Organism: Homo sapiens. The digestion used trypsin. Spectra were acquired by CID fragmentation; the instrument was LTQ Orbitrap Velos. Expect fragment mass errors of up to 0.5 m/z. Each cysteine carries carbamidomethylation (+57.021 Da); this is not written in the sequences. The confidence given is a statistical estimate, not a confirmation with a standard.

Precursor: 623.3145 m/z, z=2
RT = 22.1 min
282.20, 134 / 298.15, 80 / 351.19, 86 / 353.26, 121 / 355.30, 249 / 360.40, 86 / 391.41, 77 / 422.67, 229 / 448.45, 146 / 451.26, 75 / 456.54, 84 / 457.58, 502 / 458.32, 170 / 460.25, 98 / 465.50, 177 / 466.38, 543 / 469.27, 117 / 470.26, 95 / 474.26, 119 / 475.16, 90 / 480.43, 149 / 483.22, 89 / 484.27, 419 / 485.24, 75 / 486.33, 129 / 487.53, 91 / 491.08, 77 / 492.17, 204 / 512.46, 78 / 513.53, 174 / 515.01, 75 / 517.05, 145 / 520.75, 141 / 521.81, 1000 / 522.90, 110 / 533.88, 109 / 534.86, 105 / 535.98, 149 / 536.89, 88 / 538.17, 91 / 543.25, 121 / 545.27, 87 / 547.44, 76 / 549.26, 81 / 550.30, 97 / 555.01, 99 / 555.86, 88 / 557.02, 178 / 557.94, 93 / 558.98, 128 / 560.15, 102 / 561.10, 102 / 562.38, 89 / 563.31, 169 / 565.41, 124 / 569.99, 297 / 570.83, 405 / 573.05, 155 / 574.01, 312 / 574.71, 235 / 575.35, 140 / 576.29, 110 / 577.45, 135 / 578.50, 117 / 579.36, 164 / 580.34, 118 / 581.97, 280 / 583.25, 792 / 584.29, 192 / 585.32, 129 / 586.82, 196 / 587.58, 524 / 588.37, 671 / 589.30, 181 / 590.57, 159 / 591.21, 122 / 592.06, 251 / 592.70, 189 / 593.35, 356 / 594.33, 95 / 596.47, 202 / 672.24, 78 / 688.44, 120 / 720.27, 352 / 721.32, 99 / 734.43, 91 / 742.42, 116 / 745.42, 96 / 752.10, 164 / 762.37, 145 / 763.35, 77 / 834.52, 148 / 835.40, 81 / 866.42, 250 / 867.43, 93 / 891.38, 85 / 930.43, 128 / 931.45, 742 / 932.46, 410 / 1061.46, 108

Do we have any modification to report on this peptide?
Yep: a heavy SILAC label on R11.

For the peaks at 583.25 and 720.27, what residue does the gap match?
The two peaks differ by 137.02; this matches histidine (H), residue mass 137.06.

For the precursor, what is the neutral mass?
M = (m/z − 1.00728) × 2 = 1244.614 Da.

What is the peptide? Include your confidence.
ANEPNHVELGR[Label:13C(6)15N(4)]
Est. probability: 99%

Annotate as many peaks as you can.
b3-NH3 (298.15); y3 (355.30); y8²⁺ (466.38); y4 (484.27); y4+i (485.24); y5 (583.25); y5+i (584.29); y10²⁺ (587.58); y6 (720.27); y6+i (721.32); b7 (762.37); b7+i (763.35); y7 (834.52); y7+i (835.40); b8 (891.38); y8 (931.45); y8+i (932.46); b10 (1061.46)

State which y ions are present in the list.
y3, y4, y5, y6, y7, y8 and y10.